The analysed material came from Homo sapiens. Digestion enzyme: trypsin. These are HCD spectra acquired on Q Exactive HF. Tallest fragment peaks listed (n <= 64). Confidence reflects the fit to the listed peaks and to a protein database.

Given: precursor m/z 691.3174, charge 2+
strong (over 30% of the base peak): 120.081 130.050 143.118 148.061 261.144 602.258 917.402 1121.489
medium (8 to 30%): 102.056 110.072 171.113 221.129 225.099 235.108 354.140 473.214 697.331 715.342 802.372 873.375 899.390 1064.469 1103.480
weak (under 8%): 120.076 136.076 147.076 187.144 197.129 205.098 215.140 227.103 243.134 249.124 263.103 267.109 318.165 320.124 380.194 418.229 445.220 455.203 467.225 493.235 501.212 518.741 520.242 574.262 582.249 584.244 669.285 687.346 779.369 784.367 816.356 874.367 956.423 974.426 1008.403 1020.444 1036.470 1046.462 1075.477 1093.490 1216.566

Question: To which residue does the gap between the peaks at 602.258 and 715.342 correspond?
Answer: Taking the difference yields 113.084, in agreement with leucine or isoleucine (L/I), residue mass 113.084.

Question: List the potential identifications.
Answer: TFSHELSDFGLE
P(correct): 99%
Lower-ranked matches: nothing close

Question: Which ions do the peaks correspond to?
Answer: immonium E at 102.056, immonium H at 110.072, immonium F at 120.081, y1-H2O at 130.050, int(GL-CO) at 143.118, y1 at 148.061, int(GL) at 171.113, int(FG) at 205.098, a2 at 221.129, int(SH) at 225.099, int(FS) at 235.108, y2-H2O at 243.134, b2 at 249.124, y2 at 261.144, int(DF) at 263.103, int(HE) at 267.109, y3 at 318.165, int(DFG) at 320.124, int(SHE) at 354.140, int(HEL) at 380.194, a4 at 445.220, b4-H2O at 455.203, int(SHEL) at 467.225, b4 at 473.214, int(FSHE) at 501.212, a5 at 574.262, b5-H2O at 584.244, b5 at 602.258, a6 at 687.346, b6-H2O at 697.331, b6 at 715.342, b7-H2O at 784.367, b7 at 802.372, b8-H2O at 899.390, b8 at 917.402, a9 at 1036.470, b9 at 1064.469, a10 at 1093.490, b10-H2O at 1103.480, b10 at 1121.489, b11-H2O at 1216.566

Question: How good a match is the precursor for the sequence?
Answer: The theoretical value, m/z 691.3172, yields a relative error of +0.4 ppm.